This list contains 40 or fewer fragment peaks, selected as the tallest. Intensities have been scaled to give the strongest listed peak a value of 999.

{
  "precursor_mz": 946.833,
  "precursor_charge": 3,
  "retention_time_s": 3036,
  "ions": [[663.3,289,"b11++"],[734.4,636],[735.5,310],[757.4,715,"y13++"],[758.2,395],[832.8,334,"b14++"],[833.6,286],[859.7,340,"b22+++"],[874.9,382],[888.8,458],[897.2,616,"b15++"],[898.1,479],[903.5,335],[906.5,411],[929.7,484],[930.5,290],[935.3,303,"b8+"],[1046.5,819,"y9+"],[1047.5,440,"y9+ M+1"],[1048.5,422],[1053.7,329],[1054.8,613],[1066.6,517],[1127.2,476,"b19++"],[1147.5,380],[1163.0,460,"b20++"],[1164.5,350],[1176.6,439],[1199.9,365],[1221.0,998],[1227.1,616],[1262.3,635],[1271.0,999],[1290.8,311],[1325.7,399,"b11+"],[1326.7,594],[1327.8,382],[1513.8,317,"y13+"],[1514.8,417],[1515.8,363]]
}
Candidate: LKDQHLAENYLPLKEPHLLADHED 90%
PTMs: none | Explained intensity: 29% | Bonds covered: 7 of 23 | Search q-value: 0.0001 | Order not shown by the fragments: L1-E8, N9-L11, P12-K14, P16-L19, D21-H22, E23-D24

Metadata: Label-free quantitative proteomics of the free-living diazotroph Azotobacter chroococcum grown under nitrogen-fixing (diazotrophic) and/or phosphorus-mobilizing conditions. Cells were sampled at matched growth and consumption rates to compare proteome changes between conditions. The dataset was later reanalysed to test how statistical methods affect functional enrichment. The sample: organism: Azotobacter chroococcum; strain: NCIMB 8003; material: cells. The digesting enzyme was trypsin. Which instrument and fragmentation? Orbitrap Fusion and CID. Expect fragment mass errors of up to 0.5 m/z.